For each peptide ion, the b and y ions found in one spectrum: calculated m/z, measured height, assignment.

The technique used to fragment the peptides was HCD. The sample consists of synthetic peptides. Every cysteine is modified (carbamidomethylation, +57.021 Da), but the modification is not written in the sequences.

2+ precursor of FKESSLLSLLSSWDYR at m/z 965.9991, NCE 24
175.119 = 7% <y1>, 276.171 = 33% <b2>, 338.182 = 100% <y2>, 405.213 = 19% <b3>, 453.209 = 6% <y3>,
579.277 = 7% <b5>, 639.289 = 6% <y4>, 692.361 = 37% <b6>, 726.321 = 24% <y5>, 805.445 = 70% <b7>,
813.353 = 85% <y6>, 892.477 = 36% <b8>, 926.437 = 62% <y7>, 1005.562 = 38% <b9>, 1039.521 = 20% <y8>,
1118.646 = 46% <b10>, 1126.553 = 85% <y9>, 1205.678 = 10% <b11>, 1239.637 = 62% <y10>, 1352.721 = 22% <y11>,
1593.816 = 20% <b14>, 1655.828 = 10% <y14>

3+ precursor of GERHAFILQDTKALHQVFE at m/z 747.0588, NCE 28
148.060 = 24% <y1>, 187.071 = 2% <b2>, 276.138 = 5% <b5(2+)>, 295.129 = 73% <y2>, 343.172 = 7% <b3>,
349.672 = 49% <b6(2+)>, 394.197 = 5% <y3>, 406.214 = 85% <b7(2+)>, 462.756 = 64% <b8(2+)>, 480.231 = 7% <b4>,
486.269 = 3% <y8(2+)>, 522.256 = 10% <y4>, 526.785 = 47% <b9(2+)>, 536.793 = 11% <y9(2+)>, 551.268 = 9% <b5>,
584.299 = 39% <b10(2+)>, 594.306 = 2% <y10(2+)>, 634.823 = 13% <b11(2+)>, 658.336 = 4% <y11(2+)>, 659.315 = 15% <y5>,
698.870 = 9% <b12(2+)>, 714.878 = 7% <y12(2+)>, 734.389 = 22% <b13(2+)>, 771.420 = 3% <y13(2+)>, 772.399 = 6% <y6>,
790.931 = 20% <b14(2+)>, 811.421 = 52% <b7>, 843.436 = 8% <y7>, 859.460 = 100% <b15(2+)>, 923.490 = 43% <b16(2+)>,
924.505 = 39% <b8>, 971.531 = 6% <y8>, 973.024 = 43% <b17(2+)>, 1046.558 = 4% <b18(2+)>, 1052.564 = 8% <b9>,
1072.579 = 5% <y9>, 1167.591 = 23% <b10>, 1187.605 = 13% <y10>, 1268.638 = 4% <b11>, 1315.664 = 6% <y11>,
1428.748 = 5% <y12>

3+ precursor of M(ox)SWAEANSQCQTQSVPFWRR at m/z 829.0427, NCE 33
175.119 = 15% <y1>, 235.075 = 30% <b2>, 381.214 = 6% <y5(2+)>, 421.154 = 33% <b3>, 474.264 = 2% <y7(2+)>,
492.191 = 2% <b4>, 588.817 = 3% <y9(2+)>, 652.847 = 3% <y10(2+)>, 732.862 = 7% <y11(2+)>, 761.421 = 7% <y5>,
796.891 = 9% <y12(2+)>, 840.407 = 19% <y13(2+)>, 897.429 = 32% <y14(2+)>, 932.947 = 57% <y15(2+)>, 997.469 = 69% <y16(2+)>,
1032.987 = 100% <y17(2+)>, 1126.027 = 42% <y18(2+)>, 1169.543 = 18% <y19(2+)>

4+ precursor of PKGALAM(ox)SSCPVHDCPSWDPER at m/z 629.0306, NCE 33
175.119 = 17% <y1>, 226.155 = 11% <b2>, 283.176 = 3% <b3>, 343.189 = 4% <b7(2+)>, 354.214 = 5% <b4>,
401.214 = 100% <y3>, 443.706 = 4% <y7(2+)>, 467.298 = 7% <b5>, 516.241 = 22% <y4>, 538.335 = 23% <b6>,
649.765 = 18% <y10(2+)>, 685.370 = 8% <b7>, 702.321 = 21% <y5>, 747.825 = 23% <y12(2+)>, 789.353 = 11% <y6>,
827.840 = 17% <y13(2+)>, 871.357 = 10% <y14(2+)>, 886.405 = 20% <y7>, 906.397 = 5% <b17(2+)>, 914.872 = 14% <y15(2+)>,
1046.436 = 10% <y8>, 1161.463 = 8% <y9>, 1298.522 = 6% <y10>

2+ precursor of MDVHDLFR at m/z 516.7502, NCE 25
175.119 = 6% <y1>, 247.075 = 28% <b2>, 322.187 = 6% <y2>, 344.182 = 57% <y5(2+)>, 346.143 = 6% <b3>,
393.716 = 100% <y6(2+)>, 435.271 = 14% <y3>, 451.230 = 31% <y7(2+)>, 483.202 = 10% <b4>, 550.298 = 43% <y4>,
598.229 = 8% <b5>, 687.357 = 44% <y5>, 711.313 = 4% <b6>, 786.426 = 12% <y6>, 858.381 = 3% <b7>,
901.453 = 15% <y7>

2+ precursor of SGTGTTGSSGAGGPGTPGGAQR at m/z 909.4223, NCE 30
175.119 = 8% <y1>, 303.130 = 6% <b4>, 303.178 = 13% <y2>, 431.236 = 11% <y4>, 585.310 = 100% <y6>,
686.358 = 11% <y7>, 840.432 = 43% <y9>, 897.454 = 60% <y10>, 921.391 = 6% <b12>, 954.475 = 35% <y11>,
1025.512 = 36% <y12>, 1082.534 = 12% <y13>, 1169.566 = 14% <y14>, 1233.534 = 7% <b16>, 1256.598 = 49% <y15>,
1313.619 = 16% <y16>, 1515.715 = 7% <y18>

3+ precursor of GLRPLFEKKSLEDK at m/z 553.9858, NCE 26
147.113 = 46% <y1>, 171.113 = 2% <b2>, 262.140 = 84% <y2>, 327.214 = 9% <b3>, 342.713 = 1% <b6(2+)>,
360.200 = 17% <y6(2+)>, 391.182 = 5% <y3>, 407.235 = 4% <b7(2+)>, 424.248 = 63% <y7(2+)>, 471.282 = 3% <b8(2+)>,
488.769 = 5% <y8(2+)>, 504.266 = 7% <y4>, 535.329 = 44% <b9(2+)>, 537.351 = 14% <b5>, 562.303 = 4% <y9(2+)>,
578.846 = 6% <b10(2+)>, 591.298 = 45% <y5>, 635.388 = 8% <b11(2+)>, 667.372 = 8% <y11(2+)>, 684.419 = 17% <b6>,
699.909 = 100% <b12(2+)>, 719.393 = 31% <y6>, 757.422 = 75% <b13(2+)>, 813.462 = 45% <b7>, 847.488 = 7% <y7>,
941.557 = 13% <b8>, 976.531 = 3% <y8>

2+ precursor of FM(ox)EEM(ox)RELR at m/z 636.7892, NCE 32
175.119 = 37% <y1>, 287.177 = 2% <y4(2+)>, 288.203 = 100% <y2>, 295.111 = 7% <b2>, 360.695 = 16% <y5(2+)>,
417.246 = 6% <y3>, 424.154 = 3% <b3>, 425.216 = 10% <y6(2+)>, 489.737 = 6% <y7(2+)>, 553.196 = 2% <b4>,
563.255 = 2% <y8(2+)>, 720.382 = 2% <y5>, 985.375 = 11% <b7>, 1098.459 = 6% <b8>